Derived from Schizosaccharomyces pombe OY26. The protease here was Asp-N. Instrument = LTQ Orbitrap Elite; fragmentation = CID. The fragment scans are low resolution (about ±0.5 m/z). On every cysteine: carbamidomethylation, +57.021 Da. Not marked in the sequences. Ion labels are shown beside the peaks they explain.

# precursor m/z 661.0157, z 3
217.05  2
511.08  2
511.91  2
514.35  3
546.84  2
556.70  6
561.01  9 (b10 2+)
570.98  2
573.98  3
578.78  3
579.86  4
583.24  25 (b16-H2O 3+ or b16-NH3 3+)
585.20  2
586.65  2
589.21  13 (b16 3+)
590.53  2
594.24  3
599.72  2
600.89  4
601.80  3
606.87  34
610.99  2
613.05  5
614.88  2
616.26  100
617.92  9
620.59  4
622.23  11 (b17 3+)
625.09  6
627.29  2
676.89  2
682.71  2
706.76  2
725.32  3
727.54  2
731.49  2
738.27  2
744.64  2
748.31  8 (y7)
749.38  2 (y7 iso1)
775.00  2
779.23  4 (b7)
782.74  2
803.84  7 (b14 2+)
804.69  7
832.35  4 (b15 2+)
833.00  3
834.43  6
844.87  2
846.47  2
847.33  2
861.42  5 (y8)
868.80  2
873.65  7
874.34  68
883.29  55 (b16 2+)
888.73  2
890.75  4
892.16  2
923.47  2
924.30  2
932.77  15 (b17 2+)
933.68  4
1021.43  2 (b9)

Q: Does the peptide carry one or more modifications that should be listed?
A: None.

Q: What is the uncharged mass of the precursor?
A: First m/z − 1.00728, then × 3: 1980.025 Da.

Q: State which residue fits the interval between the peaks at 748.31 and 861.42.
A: For a gap of 113.11, the match is leucine or isoleucine (L/I), with residue mass 113.08.

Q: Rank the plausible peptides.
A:
1. DKTYEAALEVIKNMGTVV (prob. 99%)

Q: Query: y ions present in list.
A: y7 and y8.

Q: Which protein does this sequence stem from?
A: Probable 26S proteasome regulatory subunit rpn6 (rpn6, Q9P7S2), residues 392 to 409.

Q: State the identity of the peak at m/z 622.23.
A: What appears at m/z 622.23 is b17 3+, namely the first 17 residues (DKTYEAALEVIKNMGTV), charge 3+.